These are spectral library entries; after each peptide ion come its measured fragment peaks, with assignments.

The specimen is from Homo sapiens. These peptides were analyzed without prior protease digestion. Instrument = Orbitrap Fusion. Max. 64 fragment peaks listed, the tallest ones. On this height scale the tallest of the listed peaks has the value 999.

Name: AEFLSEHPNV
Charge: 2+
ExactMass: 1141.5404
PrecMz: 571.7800
mz: [102.055, 110.072, 120.081, 129.102, 131.082, 136.076, 155.081, 159.077, 173.092, 173.443, 185.093, 187.072, 201.087, 201.123, 212.103, 213.087, 230.114, 232.130, 233.166, 235.120, 243.670, 249.124, 249.160, 261.160, 267.109, 290.372, 306.544, 312.156, 316.897, 316.925, 316.952, 316.971, 329.182, 336.132, 348.157, 354.141, 375.134, 411.674, 421.955, 422.017, 439.231, 448.232, 466.241, 467.226, 541.995, 586.301, 586.402, 595.284, 614.295, 637.279, 664.313, 682.317, 686.364, 750.374, 777.385, 795.402, 825.389, 849.432, 880.276, 880.399, 880.490, 920.459, 942.470, 1080.301]
I: [255, 261, 960, 61, 38, 170, 200, 96, 991, 395, 42, 35, 991, 44, 159, 35, 136, 46, 368, 107, 39, 61, 34, 72, 82, 34, 33, 127, 51, 56, 43, 47, 641, 216, 249, 479, 91, 41, 69, 47, 210, 246, 188, 320, 49, 371, 75, 42, 471, 243, 69, 999, 169, 74, 67, 783, 72, 206, 64, 118, 67, 113, 694, 73]
label: ["imm E", "imm H", "imm F", null, null, null, null, null, "a2", null, null, null, "b2", "internal LS", "internal PN", null, null, "y2", "internal FL-28", "internal HP", null, null, null, "internal FL", "internal EH", null, null, "y3-17", null, null, null, null, "y3", "internal SEH-18", "b3", "internal SEH", null, null, null, null, null, "y4-18", "y4", "internal LSEH", null, null, null, "y5", null, null, "y6-18", "y6", null, null, "y7-18", "y7", null, null, null, null, null, null, "y8", null]
Confidence: 99%

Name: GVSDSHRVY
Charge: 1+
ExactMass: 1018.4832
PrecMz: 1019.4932
mz: [146.540, 146.546, 146.562, 146.569, 173.443, 216.124, 225.098, 252.145, 277.141, 302.169, 314.662, 314.718, 314.757, 364.173, 381.200, 418.931, 418.977, 419.008, 420.223, 426.175, 434.213, 437.250, 463.241, 479.199, 480.268, 498.278, 537.242, 555.252, 557.282, 565.237, 566.230, 574.309, 582.262, 583.248, 594.255, 600.272, 613.656, 644.318, 661.343, 694.332, 697.328, 704.313, 711.351, 722.323, 739.349, 757.358, 776.371, 793.398, 796.396, 810.420, 821.388, 838.418, 839.398, 846.379, 856.427, 874.047, 874.160, 874.268, 920.401, 977.479, 984.452, 989.479, 1001.478, 1002.464]
I: [17, 33, 39, 24, 96, 19, 49, 15, 83, 15, 27, 23, 17, 73, 52, 17, 24, 18, 54, 23, 17, 25, 30, 24, 34, 48, 27, 143, 47, 90, 80, 82, 71, 92, 21, 30, 17, 40, 999, 20, 71, 40, 36, 367, 338, 19, 22, 92, 29, 185, 157, 127, 30, 32, 245, 25, 36, 22, 49, 24, 85, 49, 309, 268]
label: [null, null, null, null, null, null, "internal SH", null, null, null, null, null, null, null, "internal SHR", null, null, null, null, null, null, "y3", null, null, "internal SHRV", null, null, "a6", "y4-17", "b6-18", null, "y4", null, "b6", null, null, null, "y5-17", "y5", null, null, null, "a7", "b7-17", "b7", null, "y6", null, null, "a8", "b8-17", "b8", null, "y7-17", null, null, null, null, null, null, null, null, "p-18", "p-17"]
Confidence: 99%